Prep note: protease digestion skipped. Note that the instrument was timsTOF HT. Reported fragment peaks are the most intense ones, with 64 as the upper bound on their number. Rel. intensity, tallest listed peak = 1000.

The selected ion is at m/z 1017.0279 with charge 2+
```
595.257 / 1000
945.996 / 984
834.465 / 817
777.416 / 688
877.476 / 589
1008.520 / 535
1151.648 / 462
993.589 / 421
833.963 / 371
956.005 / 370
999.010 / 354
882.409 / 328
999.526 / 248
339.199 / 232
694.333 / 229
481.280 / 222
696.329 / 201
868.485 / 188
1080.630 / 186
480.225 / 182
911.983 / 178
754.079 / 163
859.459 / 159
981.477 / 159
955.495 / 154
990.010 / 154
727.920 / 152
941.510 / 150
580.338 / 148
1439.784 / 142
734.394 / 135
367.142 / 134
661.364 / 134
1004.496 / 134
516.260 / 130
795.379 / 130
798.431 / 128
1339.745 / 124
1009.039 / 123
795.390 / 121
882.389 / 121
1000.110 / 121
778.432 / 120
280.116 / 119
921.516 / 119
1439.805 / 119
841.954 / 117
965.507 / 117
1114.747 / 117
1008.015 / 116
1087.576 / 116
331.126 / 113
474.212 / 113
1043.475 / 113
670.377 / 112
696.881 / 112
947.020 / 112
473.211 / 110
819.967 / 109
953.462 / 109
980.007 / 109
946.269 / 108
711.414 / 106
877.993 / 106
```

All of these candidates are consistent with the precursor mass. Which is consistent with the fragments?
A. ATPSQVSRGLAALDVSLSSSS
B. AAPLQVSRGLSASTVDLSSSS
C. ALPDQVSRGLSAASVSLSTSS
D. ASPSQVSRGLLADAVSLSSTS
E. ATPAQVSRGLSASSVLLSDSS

Candidate B. b and y ions with a match: 6 for A, 18 for B, 0 for C, 0 for D and 1 for E.

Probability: 99%
Explained peaks: 595.257 y6, 945.996 y19(2+), 777.416 b16(2+), 877.476 b18(2+), 1008.520 p-NH3(2+), 1151.648 b12, 993.589 b10, 833.963 b17(2+), 956.005 b20-NH3(2+), 882.409 y9, 694.333 y7, 481.280 b5, 868.485 b18-H2O(2+), 1080.630 b11, 480.225 y5, 911.983 b19-H2O(2+), 955.495 b20-H2O(2+), 580.338 b6, 367.142 y4, 661.364 b14-H2O(2+), 795.379 y8, 1339.745 b14, 280.116 y3, 1008.015 p-H2O(2+), 670.377 b14(2+)